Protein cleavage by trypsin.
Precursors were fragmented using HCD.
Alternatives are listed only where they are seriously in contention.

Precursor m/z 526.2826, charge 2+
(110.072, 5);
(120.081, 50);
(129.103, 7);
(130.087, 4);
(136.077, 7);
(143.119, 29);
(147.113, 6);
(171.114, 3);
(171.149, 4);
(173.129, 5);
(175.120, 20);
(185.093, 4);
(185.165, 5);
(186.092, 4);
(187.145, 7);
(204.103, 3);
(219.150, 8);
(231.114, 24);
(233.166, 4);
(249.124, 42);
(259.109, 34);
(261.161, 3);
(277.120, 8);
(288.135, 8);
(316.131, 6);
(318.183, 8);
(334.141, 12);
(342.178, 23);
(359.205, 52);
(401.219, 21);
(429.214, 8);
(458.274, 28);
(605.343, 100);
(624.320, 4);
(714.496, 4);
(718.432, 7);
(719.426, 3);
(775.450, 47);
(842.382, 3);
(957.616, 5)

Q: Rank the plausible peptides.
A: EFGIFVPSR - 0.99

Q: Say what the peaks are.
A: 175.120 -> y1 | 359.205 -> y3 | 458.274 -> y4 | 605.343 -> y5 | 718.432 -> y6 | 775.450 -> y7 | 277.120 -> b2 | 334.141 -> b3 | 342.178 -> y3-NH3 | 259.109 -> b2-H2O | 316.131 -> b3-H2O | 429.214 -> b4-H2O | 249.124 -> a2 | 143.119 -> internal GI-CO | 171.114 -> internal GI | 185.093 -> internal PS | 233.166 -> internal IF-CO | 261.161 -> internal IF | 318.183 -> internal FGI | 120.081 -> imm F